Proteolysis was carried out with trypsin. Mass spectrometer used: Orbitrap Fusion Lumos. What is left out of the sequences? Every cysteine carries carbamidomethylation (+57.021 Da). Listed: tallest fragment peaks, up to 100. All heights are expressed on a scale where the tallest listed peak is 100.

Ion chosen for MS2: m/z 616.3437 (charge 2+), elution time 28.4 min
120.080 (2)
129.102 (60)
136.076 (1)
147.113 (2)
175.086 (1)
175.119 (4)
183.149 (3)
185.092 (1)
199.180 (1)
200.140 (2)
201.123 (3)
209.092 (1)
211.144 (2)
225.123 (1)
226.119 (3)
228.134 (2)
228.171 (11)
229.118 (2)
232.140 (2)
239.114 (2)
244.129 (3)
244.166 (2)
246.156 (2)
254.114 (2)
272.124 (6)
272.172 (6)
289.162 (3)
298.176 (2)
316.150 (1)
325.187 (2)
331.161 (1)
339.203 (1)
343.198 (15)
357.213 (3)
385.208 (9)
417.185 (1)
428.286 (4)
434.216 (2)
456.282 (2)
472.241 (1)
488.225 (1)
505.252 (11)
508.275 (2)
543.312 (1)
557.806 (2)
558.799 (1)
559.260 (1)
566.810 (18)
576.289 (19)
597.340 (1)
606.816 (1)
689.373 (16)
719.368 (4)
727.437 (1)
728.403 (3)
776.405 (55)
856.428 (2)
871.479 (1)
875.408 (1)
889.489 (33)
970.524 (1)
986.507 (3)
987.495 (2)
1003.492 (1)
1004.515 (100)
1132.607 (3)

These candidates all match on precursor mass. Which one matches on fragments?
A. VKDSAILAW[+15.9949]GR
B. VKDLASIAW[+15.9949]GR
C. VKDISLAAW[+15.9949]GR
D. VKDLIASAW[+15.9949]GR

(C)
b and y ions matched in the spectrum: 11 for A, 13 for B, 16 for C and 13 for D.

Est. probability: 90%
Ion assignments:
1004.515: y9
776.405: y7
889.489: y8
576.289: y5
566.810: y10++
689.373: y6
343.198: b3
505.252: y4
228.171: b2
175.119: y1
428.286: a4
201.123: internal-IS
357.213: internal-KDI
1132.607: y10
244.129: internal-KD
986.507: y9-H2O
211.144: b2-NH3
434.216: y3
456.282: b4
987.495: y9-NH3
557.806: y10-H2O++
229.118: internal-DI
325.187: b3-H2O
232.140: y2
543.312: b5
316.150: internal-DIS
871.479: y8-H2O
417.185: y3-NH3
488.225: y4-NH3
559.260: y5-NH3
727.437: b7